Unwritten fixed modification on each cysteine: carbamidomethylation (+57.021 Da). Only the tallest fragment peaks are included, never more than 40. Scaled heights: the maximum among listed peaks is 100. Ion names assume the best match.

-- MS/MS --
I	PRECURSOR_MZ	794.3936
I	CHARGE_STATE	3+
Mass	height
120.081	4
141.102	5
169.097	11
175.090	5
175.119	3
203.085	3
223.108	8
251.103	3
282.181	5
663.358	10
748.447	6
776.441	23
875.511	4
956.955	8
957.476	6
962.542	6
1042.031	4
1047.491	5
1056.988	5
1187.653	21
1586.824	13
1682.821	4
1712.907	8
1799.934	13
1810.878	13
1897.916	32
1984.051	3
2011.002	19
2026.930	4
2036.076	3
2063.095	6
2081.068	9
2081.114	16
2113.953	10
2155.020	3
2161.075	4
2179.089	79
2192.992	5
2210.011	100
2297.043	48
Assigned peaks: [(175.119, "y1"), (1187.653, "y10"), (1682.821, "y14"), (1810.878, "y16"), (1897.916, "y17"), (2011.002, "y18"), (2179.089, "y20"), (203.085, "b2"), (1712.907, "y16-H3PO4"), (1799.934, "y17-H3PO4"), (1984.051, "y19-H3PO4"), (2081.114, "y20-H3PO4"), (2161.075, "y20-H2O"), (175.090, "a2"), (141.102, "internal-AP-CO"), (169.097, "internal-AP"), (282.181, "internal-PAL")]
ID: MAPALSGANLTS(ph)PRVPLSAYER
P(correct): 45%
Alternative assignments: MAPALSGANLTSPRVPLS(ph)AYER (5%)
Positional isomers that this scan does not fully resolve.
Measured neutral mass: 2380.159 Da

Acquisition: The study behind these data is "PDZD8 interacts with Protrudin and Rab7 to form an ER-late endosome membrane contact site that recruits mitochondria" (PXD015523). The sample material stems from Homo sapiens. DSP-crosslinked HCT116 lysates; antibody pull-down on protein G magnetic beads, on-column trypsin digestion, C18 StageTips; 50 cm PepMap column, 140 min gradient, Q Exactive Plus, data-dependent top-10 HCD; MaxQuant/Andromeda peak lists. Cleavage enzyme: trypsin. Instrument of acquisition: Q Exactive Plus. The peak lists were processed by MaxQuant, which moves fragments of known charge to their 1+ m/z.